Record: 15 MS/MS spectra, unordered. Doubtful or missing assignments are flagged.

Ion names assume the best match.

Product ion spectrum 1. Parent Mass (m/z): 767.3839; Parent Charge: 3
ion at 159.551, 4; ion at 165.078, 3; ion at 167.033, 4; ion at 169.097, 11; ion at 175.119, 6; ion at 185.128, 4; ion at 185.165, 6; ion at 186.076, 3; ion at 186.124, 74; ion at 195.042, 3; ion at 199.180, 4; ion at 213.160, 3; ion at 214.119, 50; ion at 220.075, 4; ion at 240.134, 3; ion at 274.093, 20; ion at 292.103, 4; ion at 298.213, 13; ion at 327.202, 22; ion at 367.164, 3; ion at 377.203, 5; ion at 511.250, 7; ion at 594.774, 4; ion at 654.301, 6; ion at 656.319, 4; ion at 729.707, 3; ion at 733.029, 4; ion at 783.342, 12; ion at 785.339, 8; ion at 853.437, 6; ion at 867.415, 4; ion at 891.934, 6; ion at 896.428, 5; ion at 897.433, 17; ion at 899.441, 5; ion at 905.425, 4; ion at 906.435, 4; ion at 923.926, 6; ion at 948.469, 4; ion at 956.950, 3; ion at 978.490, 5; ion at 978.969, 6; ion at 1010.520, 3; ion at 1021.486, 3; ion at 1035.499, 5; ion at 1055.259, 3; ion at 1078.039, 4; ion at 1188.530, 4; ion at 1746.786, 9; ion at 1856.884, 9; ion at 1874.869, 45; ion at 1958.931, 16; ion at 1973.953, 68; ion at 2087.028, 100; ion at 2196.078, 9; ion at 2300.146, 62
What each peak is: nothing assigned
Peptide: none found

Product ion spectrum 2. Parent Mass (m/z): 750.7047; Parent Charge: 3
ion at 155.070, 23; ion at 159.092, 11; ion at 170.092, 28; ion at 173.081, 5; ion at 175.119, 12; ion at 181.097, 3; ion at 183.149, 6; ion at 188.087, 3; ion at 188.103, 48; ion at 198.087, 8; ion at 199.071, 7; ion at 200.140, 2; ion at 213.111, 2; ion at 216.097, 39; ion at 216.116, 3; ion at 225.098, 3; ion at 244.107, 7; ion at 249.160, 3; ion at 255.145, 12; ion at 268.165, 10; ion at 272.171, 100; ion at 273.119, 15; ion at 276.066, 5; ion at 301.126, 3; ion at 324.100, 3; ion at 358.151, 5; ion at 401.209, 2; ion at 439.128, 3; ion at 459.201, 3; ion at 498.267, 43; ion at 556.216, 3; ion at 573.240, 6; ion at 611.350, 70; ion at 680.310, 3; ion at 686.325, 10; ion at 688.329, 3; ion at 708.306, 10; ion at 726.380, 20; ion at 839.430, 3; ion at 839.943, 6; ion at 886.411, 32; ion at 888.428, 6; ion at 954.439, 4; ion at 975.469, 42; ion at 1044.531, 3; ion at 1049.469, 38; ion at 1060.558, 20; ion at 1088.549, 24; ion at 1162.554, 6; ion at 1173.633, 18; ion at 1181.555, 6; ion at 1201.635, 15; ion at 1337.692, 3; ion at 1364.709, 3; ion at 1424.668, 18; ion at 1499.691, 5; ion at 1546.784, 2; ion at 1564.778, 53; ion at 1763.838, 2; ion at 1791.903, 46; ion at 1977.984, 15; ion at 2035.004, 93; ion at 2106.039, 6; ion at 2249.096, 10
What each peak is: nothing assigned
Peptide: unknown

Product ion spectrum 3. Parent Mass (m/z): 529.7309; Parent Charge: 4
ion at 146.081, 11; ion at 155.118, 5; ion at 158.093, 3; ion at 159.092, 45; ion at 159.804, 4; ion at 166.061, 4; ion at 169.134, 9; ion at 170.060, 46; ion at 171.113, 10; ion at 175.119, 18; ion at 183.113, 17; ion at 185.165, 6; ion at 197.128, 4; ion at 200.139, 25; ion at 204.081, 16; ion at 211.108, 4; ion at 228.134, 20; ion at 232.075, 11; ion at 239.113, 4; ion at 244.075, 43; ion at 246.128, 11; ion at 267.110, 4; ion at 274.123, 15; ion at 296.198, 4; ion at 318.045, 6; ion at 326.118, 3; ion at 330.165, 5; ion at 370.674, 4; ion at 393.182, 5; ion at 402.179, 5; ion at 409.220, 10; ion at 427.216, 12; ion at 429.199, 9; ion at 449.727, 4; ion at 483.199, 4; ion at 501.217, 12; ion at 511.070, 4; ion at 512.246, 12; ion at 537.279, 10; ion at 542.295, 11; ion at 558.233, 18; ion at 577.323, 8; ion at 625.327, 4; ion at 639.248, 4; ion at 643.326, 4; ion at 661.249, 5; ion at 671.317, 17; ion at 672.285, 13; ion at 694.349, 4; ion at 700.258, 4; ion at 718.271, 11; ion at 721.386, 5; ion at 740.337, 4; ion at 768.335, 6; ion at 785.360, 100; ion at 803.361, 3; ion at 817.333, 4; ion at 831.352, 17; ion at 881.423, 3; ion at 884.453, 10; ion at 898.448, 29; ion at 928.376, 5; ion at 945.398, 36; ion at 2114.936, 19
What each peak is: nothing assigned
Peptide: no peptide assigned

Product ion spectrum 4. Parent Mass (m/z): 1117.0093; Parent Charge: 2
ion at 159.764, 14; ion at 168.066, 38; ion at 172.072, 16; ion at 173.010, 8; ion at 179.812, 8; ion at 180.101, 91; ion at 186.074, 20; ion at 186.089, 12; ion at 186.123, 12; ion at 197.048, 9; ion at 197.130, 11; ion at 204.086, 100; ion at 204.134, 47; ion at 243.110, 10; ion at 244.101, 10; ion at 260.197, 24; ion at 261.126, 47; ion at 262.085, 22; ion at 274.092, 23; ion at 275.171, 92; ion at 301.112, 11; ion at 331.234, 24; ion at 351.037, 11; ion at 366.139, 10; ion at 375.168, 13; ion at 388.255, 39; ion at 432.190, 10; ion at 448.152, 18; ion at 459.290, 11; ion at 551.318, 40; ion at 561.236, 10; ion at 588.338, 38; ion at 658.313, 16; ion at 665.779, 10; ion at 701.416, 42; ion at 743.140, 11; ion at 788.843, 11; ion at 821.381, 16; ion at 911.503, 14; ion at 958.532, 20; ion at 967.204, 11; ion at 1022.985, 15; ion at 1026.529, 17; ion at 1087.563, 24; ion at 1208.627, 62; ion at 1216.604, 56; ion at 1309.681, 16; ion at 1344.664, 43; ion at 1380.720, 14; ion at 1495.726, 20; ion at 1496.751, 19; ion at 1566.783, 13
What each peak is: b2 186.089, b3 243.110, y2 260.197, y3 331.234, y4 459.290, y5 588.338, y6 701.416, y8 958.532, y9 1087.563, y10 1216.604, y11 1344.664
Peptide: GQGSSEDDLQEEEQIEQAIK
How sure: firm, 99%
Other candidates: none in contention

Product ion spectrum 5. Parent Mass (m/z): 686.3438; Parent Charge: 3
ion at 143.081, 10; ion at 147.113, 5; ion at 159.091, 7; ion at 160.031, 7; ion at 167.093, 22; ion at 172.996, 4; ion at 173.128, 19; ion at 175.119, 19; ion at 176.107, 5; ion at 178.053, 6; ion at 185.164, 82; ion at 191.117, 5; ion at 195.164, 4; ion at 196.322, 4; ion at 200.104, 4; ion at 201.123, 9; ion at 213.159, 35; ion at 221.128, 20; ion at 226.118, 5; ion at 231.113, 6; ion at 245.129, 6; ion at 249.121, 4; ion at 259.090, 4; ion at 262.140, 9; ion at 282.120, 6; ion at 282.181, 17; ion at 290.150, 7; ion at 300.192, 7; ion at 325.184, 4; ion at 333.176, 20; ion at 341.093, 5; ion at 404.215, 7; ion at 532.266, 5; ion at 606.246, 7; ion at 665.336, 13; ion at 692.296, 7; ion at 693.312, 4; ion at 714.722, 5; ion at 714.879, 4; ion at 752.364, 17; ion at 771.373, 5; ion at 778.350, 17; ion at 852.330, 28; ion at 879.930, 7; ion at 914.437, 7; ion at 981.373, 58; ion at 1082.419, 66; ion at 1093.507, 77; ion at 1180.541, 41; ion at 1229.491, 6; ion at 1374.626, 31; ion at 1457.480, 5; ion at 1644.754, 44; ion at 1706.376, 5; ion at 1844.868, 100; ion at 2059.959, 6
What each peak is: internal LS-CO 173.128, y1 175.119, a2 185.164, internal AQ 200.104, internal LS 201.123, b2 213.159, internal H(cam)S 282.120, b3-H2O 282.181, b3 300.192, y6 778.350, y9 1093.507, y10 1180.541, y11 1374.626, y14 1644.754, y16 1844.868
Peptide: VLSIAQAH(cam)SPAFSC(cam)EQVR
How sure: tentative, 40%
Other candidates: other, tentative, 60%

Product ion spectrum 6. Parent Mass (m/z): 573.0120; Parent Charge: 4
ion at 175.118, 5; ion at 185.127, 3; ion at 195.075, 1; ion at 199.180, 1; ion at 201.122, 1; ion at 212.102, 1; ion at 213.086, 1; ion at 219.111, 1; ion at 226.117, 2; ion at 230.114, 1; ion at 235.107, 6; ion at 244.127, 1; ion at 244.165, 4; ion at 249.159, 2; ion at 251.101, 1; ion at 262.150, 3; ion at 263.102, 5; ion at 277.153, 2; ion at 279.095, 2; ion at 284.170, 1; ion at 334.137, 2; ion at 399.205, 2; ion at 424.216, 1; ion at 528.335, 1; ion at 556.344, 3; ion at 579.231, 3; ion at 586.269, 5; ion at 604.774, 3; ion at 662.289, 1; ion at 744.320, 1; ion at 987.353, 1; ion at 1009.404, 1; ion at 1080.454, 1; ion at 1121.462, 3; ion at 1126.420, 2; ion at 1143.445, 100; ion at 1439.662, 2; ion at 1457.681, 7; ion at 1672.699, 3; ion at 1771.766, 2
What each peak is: y1 175.118, b2 185.127, y2 262.150, y3 399.205, y10++ 604.774, y11++ 662.289, y8 1009.404, y9 1080.454, y14 1672.699, y15 1771.766
Peptide: ALDFAVGEYN(deam)KASNDMYHSR
How sure: good, 90%
Other candidates: none in contention

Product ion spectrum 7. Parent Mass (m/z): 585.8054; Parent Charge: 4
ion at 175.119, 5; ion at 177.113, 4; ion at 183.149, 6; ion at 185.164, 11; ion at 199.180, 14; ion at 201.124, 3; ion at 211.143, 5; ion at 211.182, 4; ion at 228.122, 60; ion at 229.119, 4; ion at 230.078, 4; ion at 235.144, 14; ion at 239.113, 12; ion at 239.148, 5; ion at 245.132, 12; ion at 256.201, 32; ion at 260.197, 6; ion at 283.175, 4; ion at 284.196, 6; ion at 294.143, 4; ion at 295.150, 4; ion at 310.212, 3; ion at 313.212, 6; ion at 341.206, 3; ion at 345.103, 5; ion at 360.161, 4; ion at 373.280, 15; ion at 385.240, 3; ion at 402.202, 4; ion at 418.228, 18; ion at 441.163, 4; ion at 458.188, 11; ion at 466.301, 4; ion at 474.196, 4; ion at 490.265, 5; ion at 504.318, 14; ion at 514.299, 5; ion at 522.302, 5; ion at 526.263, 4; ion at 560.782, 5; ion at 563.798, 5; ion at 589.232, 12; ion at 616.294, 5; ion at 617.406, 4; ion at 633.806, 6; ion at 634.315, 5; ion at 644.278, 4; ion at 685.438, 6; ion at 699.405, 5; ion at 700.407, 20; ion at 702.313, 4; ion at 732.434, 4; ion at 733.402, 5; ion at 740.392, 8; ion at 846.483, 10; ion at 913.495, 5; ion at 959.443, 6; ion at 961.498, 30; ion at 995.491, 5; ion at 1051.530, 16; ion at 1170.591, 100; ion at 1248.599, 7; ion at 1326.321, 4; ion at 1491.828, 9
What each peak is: a2 256.201, y2 260.197, b2 284.196, internal DND 345.103, y3 373.280, b3 385.240, internal LDND 458.188, y4 504.318, b4 522.302, b9++ 526.263, y5 617.406, b11++ 633.806, internal PNFNGN 644.278, y6 732.434, b6 733.402, y7 846.483, y8 961.498, b9 1051.530, b11-H2O 1248.599
Peptide: (cam)-IITHPNFNGNTLDNDIMLIK
How sure: tentative, 60%
Other candidates: IITH(cam)PNFNGNTLDNDIMLIK, speculative, 10%; other, speculative, 30%
Localization is not certain.

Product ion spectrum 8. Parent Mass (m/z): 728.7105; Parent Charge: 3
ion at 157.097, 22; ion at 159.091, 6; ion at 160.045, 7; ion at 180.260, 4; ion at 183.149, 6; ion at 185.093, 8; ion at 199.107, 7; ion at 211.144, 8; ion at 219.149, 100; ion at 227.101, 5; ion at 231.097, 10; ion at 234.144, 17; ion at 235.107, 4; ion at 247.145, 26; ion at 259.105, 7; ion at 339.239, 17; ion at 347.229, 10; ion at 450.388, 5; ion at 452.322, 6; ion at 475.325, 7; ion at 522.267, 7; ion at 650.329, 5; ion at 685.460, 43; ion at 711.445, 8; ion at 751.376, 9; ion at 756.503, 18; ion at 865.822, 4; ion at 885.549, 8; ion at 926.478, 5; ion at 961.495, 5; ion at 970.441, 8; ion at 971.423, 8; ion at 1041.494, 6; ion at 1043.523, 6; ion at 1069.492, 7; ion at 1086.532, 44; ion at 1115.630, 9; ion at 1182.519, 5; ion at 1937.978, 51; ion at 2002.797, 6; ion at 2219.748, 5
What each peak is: internal GV 157.097, internal PL-CO 183.149, internal PL 211.144, a2 219.149, internal TE 231.097, y2 234.144, internal FS 235.107, b2 247.145, internal SNG 259.105, internal PLK 339.239, y3 347.229, internal PLKL 452.322, y4 475.325, y6 685.460, y7 756.503, y8 885.549, a11 1041.494, b11 1069.492, y10 1115.630, y19 1937.978
Peptide: VFSNGADLSGVTEEAPLKLSK plus a sodium ion in place of a proton (+21.982 Da), site not determined
How sure: tentative, 40%
Other candidates: other, tentative, 60%

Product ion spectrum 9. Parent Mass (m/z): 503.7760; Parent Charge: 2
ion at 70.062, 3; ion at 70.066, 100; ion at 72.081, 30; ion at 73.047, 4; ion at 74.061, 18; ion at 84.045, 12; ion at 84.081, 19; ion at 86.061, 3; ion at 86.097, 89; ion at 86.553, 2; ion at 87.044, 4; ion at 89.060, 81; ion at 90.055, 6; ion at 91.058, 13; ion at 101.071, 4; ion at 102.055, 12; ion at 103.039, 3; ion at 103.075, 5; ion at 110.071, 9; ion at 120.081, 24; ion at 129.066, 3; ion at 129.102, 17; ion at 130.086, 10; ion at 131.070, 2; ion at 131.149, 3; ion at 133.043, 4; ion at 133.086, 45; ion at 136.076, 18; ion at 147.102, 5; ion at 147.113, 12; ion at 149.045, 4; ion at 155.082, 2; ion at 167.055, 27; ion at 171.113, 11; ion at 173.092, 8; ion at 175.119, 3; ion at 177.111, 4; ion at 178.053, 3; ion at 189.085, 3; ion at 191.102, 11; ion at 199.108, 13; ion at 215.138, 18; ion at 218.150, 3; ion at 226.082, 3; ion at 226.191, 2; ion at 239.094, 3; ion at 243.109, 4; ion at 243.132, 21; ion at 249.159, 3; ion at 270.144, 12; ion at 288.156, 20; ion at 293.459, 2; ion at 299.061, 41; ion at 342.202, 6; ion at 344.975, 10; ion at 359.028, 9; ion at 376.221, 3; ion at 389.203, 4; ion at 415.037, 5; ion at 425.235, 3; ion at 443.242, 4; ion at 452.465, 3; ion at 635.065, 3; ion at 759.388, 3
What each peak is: imm(P) 70.066, imm(V) 72.081, imm(T) 74.061, imm(E-H2O) 84.045, imm(L/I) 86.097, y1 90.055, imm(E) 102.055, imm(Y) 136.076, internal TP-CO 171.113, y2-H2O 173.092, y2 191.102, internal TP 199.108, a2 215.138, b2 243.132, y3-H2O 270.144, y3 288.156, b3 342.202, internal VLY 376.221, y4 389.203
Peptide: IEVLYTPTA
How sure: fair, 80%
Other candidates: other, speculative, 20%

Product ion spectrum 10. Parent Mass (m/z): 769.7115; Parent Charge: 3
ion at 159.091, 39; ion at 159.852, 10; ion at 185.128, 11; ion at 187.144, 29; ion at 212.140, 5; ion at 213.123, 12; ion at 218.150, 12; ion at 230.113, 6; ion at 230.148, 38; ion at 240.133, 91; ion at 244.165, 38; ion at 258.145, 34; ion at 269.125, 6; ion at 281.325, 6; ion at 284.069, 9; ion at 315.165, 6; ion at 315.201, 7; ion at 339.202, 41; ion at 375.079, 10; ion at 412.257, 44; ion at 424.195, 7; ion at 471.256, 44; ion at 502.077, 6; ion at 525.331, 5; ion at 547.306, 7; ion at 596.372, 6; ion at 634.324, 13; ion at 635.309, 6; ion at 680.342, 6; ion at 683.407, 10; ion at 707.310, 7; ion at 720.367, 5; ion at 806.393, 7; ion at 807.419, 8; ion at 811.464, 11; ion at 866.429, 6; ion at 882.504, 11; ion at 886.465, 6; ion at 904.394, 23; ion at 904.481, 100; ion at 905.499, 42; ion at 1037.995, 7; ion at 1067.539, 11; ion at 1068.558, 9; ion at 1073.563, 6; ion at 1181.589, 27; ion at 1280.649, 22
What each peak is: imm(W) 159.091, y2 244.165, b3-H2O 269.125, y3 315.201, y4 412.257, b4 424.195, y5 525.331, y6 596.372, y7 683.407, b7 707.310, y8 811.464, y9 882.504, y20-NH3++ 1037.995
Peptide: (cam)-GTAHPGEVTATC(cam)WAQSALPAPK
How sure: tentative, 40%
Other candidates: GTAH(cam)PGEVTATC(cam)WAQSALPAPK, speculative, 30%; other, speculative, 30%
Localization is not certain.

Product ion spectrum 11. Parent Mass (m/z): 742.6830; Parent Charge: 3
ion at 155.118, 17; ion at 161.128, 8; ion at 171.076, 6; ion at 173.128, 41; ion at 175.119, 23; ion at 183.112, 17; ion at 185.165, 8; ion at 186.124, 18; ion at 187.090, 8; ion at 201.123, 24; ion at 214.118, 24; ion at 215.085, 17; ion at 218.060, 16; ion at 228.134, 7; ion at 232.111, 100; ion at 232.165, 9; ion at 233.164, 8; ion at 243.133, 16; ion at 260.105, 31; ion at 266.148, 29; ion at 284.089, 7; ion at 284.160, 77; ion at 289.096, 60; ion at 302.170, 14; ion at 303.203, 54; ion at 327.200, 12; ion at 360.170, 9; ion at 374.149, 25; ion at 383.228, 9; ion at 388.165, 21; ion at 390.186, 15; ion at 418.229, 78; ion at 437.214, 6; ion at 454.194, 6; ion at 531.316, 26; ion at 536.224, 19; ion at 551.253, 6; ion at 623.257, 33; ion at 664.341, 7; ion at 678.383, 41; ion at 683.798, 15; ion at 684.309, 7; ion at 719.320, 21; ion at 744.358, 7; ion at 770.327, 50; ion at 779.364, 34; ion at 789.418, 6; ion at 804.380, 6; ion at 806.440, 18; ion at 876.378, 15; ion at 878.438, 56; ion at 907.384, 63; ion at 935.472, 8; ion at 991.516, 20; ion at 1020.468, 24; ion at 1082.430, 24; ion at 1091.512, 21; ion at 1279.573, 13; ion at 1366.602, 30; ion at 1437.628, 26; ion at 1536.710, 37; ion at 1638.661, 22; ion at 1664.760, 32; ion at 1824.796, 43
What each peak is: a2 173.128, y1 175.119, b2-H2O 183.112, b2 201.123, internal C(cam)G 218.060, internal GAV 228.134, y5-NH3++ 260.105, b3-H2O 284.160, internal C(cam)GA 289.096, b3 302.170, b4-H2O 383.228, internal VC(cam)GA 388.165, y8++ 454.194, y5 536.224, y6 623.257, y13++ 683.798, y14++ 719.320, y7 770.327, y16++ 804.380, y8 907.384, y9 1020.468, y10 1091.512, y12 1279.573, y13 1366.602, y14 1437.628, y15 1536.710, y17 1664.760, y18 1824.796
Peptide: LSTVC(cam)GAVASGMALHFSGGC(cam)SR picked at isotope +1
How sure: firm, 99%
Other candidates: none in contention

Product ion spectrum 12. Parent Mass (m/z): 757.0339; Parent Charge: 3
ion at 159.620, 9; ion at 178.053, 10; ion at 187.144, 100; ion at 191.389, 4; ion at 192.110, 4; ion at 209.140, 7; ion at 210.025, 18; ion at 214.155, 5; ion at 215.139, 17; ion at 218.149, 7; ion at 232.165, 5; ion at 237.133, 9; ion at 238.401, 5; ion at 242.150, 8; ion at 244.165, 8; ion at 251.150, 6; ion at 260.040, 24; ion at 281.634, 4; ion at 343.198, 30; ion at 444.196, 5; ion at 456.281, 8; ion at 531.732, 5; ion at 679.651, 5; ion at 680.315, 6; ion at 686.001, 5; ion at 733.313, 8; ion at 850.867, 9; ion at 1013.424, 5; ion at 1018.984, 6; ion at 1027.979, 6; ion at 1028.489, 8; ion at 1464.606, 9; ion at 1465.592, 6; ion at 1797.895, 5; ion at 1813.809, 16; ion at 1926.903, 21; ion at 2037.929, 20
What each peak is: a2 187.144, internal HV-CO 209.140, internal LQ-CO 214.155, b2 215.139, y2 218.149, internal HV 237.133, internal LQ 242.150, internal IH 251.150, b3 343.198, b4 456.281, y15++ 850.867, y18-H2O++ 1018.984, y18++ 1027.979, y18++ iso1 1028.489, y13 1464.606, y16 1813.809, y17 1926.903, y18-NH3 2037.929
Peptide: TLQIIHVSEADSGNYQC(cam)IAK with a sodium ion in place of a proton (+21.982 Da); the site is not settled
How sure: tentative, 40%
Other candidates: other, tentative, 60%

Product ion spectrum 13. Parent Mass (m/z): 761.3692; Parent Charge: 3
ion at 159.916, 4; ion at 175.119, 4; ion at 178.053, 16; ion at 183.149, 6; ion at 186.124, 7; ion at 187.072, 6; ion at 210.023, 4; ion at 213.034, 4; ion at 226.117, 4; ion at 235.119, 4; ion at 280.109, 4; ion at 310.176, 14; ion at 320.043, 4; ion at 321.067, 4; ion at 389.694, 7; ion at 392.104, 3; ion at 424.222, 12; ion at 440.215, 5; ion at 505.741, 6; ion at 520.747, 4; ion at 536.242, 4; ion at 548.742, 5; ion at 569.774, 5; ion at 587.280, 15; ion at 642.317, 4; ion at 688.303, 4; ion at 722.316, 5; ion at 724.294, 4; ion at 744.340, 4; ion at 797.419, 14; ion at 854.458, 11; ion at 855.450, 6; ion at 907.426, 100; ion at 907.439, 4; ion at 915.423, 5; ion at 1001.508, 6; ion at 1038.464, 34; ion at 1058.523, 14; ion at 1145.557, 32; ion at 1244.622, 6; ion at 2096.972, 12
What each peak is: b1 186.124, internal GE 187.072, y2 310.176, b7++ 389.694, y3 424.222, internal PDVSH 536.242, y4 587.280, y13-NH3++ 744.340, y6 797.419, b8 907.426, y8 1001.508, b9 1038.464, y9 1058.523, y10 1145.557, y11 1244.622, y19 2096.972
Peptide: (cam)-KPDVSHGEMVSGFGPIYNYK
How sure: good, 85%
Other candidates: other, speculative, 15%

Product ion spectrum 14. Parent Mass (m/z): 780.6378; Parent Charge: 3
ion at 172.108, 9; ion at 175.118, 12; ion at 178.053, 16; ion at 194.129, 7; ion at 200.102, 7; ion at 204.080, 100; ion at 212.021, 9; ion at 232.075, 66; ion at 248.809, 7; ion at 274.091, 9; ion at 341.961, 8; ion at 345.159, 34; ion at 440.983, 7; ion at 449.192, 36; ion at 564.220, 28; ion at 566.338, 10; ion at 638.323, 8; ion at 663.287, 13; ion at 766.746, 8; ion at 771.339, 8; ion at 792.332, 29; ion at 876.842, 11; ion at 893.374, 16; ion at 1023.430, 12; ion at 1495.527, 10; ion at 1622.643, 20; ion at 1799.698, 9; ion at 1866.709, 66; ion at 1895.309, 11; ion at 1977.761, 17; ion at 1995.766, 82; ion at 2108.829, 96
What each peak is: y1 175.118, a2 204.080, b2 232.075, b3 345.159, y3 449.192, y4 564.220, y5 663.287, y6 792.332, y7 893.374, y14 1622.643, y16 1866.709, y17 1995.766, y18 2108.829
Peptide: C(cam)ALEDETYADGAETEVDC(cam)NR + a sodium ion in place of a proton (+21.982 Da) (site open)
How sure: good, 90%
Other candidates: none in contention

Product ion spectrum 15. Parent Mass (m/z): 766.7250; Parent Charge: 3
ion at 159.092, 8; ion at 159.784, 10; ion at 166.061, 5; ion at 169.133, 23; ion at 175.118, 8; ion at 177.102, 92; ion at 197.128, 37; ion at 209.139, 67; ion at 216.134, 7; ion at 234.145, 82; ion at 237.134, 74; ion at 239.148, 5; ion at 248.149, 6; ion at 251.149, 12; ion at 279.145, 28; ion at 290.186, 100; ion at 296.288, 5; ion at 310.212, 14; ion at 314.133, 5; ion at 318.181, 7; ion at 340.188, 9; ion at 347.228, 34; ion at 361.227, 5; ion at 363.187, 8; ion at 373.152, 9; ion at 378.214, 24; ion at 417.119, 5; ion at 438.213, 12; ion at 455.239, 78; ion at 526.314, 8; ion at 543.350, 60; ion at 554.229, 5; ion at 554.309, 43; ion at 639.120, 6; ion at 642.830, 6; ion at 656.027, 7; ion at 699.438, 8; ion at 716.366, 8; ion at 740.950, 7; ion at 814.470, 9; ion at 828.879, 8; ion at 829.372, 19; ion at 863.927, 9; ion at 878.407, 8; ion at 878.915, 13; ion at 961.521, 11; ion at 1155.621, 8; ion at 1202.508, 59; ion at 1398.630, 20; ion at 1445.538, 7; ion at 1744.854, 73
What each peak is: internal VP-CO 169.133, a1 177.102, internal VP 197.128, internal HV-CO 209.139, y2-H2O 216.134, y2 234.145, internal HV 237.134, internal LH 251.149, a2 290.186, internal PVI 310.212, internal PDT 314.133, b2 318.181, y3 347.228, b3 455.239, a4 526.314, y5 543.350, b4 554.309, y12++ 642.830, y7 699.438, y13++ 716.366, y8 814.470, b14++ 828.879, y16-H2O++ 863.927, b15++ 878.407, b15++ iso1 878.915, y11 1155.621, y16 1744.854
Peptide: (cam)-FLHVPDTFEGHFDGVPVISK
How sure: fair, 65%
Other candidates: FLH(cam)VPDTFEGHFDGVPVISK, speculative, 10%; other, speculative, 25%
Localization is not certain.

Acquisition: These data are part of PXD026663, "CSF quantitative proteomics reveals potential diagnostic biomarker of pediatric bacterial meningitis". Sample origin: Homo sapiens. CSF 50 ul, RapigestSF denaturation, DTT reduction, IAM alkylation, overnight trypsin digestion, desalting; nanoLC (EASY-nLC 1000) Q Exactive Plus, 120 min gradient, DDA HCD. Protease: trypsin. Fragment m/z values are singly charged equivalents where a charge could be assigned, and as recorded otherwise.